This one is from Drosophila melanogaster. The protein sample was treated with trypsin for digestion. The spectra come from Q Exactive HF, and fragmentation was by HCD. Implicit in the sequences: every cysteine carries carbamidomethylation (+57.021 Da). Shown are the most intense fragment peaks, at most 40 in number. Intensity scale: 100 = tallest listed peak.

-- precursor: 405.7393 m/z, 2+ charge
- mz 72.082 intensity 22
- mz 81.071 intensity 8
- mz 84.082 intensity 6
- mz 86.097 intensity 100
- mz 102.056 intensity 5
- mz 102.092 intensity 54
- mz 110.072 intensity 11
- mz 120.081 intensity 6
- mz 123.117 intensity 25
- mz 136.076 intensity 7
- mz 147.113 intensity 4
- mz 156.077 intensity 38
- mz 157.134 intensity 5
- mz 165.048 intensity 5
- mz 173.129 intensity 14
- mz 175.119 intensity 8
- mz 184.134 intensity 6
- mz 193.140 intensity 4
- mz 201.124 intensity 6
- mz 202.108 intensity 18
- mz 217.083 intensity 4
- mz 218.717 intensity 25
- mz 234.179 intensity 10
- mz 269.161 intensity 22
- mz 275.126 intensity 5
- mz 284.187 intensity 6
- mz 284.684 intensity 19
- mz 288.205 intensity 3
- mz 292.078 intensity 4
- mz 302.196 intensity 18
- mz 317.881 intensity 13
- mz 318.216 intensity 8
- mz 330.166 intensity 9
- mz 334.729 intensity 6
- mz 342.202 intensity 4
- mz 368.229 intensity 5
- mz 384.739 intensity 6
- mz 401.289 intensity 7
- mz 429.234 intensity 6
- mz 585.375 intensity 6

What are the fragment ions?
y1 +H	156.077
y2 +L	269.161
y3 +V	368.229
b2 +LS	201.124
b3 +E	330.166
a2	173.129
internal SE	217.083
internal EIV	342.202
internal SEIV	429.234
immonium V	72.082
immonium L/I	86.097
immonium E	102.056
immonium H	110.072

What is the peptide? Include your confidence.
LSEIVLH (highly likely, 95%)